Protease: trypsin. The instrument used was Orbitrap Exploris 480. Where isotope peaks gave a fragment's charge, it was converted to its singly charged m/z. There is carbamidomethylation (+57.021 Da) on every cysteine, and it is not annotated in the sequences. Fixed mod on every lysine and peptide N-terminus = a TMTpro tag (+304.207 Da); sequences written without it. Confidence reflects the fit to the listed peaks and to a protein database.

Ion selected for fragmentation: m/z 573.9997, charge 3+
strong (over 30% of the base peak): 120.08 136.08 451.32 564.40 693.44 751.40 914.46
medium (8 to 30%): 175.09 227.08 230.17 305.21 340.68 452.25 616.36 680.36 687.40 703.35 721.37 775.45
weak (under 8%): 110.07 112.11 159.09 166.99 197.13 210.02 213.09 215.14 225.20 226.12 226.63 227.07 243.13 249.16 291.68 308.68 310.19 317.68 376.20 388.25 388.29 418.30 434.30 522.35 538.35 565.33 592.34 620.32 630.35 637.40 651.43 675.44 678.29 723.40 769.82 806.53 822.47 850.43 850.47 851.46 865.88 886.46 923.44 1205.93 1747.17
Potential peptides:
- M(ox)IDAYIELK, probability 50%
- M(ox)LDAYIELK, probability 50%
Observed mass: 1718.977 Da
What each peak is for the leading candidate:
451.32: y1
564.40: y2
693.44: y3
806.53: y4
452.25: b1
565.33: b2
680.36: b3
751.40: b4
914.46: b5
434.30: y1-NH3
675.44: y3-H2O
616.36: b3-CH4SO
687.40: b4-CH4SO
723.40: a4
886.46: a5
215.14: IE-CO internal
243.13: IE internal
136.08: imm Y
305.21: whole tag